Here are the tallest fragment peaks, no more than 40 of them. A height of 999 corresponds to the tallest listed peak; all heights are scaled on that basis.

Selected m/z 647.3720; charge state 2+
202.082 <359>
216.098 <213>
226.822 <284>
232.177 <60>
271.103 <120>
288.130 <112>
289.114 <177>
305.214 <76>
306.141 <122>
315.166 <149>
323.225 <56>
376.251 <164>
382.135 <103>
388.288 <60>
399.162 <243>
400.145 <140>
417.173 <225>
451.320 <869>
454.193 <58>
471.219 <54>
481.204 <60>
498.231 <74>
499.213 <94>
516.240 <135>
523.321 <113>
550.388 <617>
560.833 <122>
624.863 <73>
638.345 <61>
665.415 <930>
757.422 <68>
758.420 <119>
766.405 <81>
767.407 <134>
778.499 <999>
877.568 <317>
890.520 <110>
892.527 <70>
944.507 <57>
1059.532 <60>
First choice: SNSQVIDVK(tmtpro)
Conf.: 99%
PTMs: a TMTpro tag on K9 | Calculated mass: 1292.7261 Da | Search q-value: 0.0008 | Protein's organism: Bdellovibrio bacteriovorus | Neutral mass: 1292.729 Da | Order taken from the database: S1-N2
Interpreted peaks: 202.082 is b2; 216.098 is int SQ; 271.103 is b3-H2O; 289.114 is b3; 305.214 is intact tag; 315.166 is int SQV; 399.162 is b4-H2O; 400.145 is b4-NH3; 417.173 is b4; 451.320 is y1; 498.231 is b5-H2O; 499.213 is b5-NH3; 516.240 is b5; 550.388 is y2; 665.415 is y3; 778.499 is y4; 877.568 is y5

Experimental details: Enzyme: trypsin. Instrument of acquisition: Orbitrap Fusion Lumos.